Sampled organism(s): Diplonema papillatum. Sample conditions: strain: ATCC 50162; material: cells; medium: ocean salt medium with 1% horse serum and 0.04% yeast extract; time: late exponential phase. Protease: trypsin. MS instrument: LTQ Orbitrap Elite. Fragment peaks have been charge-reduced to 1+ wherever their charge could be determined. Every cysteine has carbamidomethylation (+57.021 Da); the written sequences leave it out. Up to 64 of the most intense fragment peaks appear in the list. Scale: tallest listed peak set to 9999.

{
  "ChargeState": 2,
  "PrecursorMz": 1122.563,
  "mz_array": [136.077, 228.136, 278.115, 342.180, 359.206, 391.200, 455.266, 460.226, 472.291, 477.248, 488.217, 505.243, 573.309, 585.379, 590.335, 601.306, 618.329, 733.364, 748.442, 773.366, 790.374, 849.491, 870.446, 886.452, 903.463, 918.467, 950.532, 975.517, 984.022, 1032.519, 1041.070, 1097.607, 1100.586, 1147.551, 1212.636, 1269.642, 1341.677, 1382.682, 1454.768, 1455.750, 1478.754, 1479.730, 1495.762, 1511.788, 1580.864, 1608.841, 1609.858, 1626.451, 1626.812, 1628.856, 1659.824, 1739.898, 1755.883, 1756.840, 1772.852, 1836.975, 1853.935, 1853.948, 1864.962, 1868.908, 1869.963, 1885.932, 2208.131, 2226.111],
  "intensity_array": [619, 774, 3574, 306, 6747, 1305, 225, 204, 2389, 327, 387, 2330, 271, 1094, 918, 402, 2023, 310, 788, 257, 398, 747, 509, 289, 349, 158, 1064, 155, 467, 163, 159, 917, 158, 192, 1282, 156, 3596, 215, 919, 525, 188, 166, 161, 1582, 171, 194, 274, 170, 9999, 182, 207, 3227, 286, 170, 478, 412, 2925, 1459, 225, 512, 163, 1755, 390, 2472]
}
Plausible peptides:
* YNINLN(+0.98)GIEDFTTYLLPSR (0.99)
Molecular formula: C102H154N24O33
Calculated monoisotopic mass: 2243.1110 Da
Protein match: Rps22-like protein (D9YM20)
Residues whose order the peaks leave open: Y1-N2, P17-R19
Identified fragments: 136.077 -> imm(Y) | 228.136 -> int. NI | 278.115 -> b2 | 342.180 -> y3-17 | 359.206 -> y3 | 391.200 -> b3 | 455.266 -> y4-17 | 472.291 -> y4 | 477.248 -> a4 | 488.217 -> b4-17 | 505.243 -> b4 | 585.379 -> y5 | 590.335 -> a5 | 601.306 -> b5-17 | 618.329 -> b5 | 733.364 -> b6 | 748.442 -> y6 | 790.374 -> b7 | 849.491 -> y7 | 870.446 -> y15^2+ | 903.463 -> b8 | 918.467 -> y16-18^2+ | 950.532 -> y8 | 984.022 -> y17^2+ | 1097.607 -> y9 | 1212.636 -> y10 | 1341.677 -> y11 | 1454.768 -> y12 | 1511.788 -> y13 | 1626.812 -> y14 | 1739.898 -> y15 | 1772.852 -> b15 | 1853.935 -> y16 | 1868.908 -> b16-17 | 1885.932 -> b16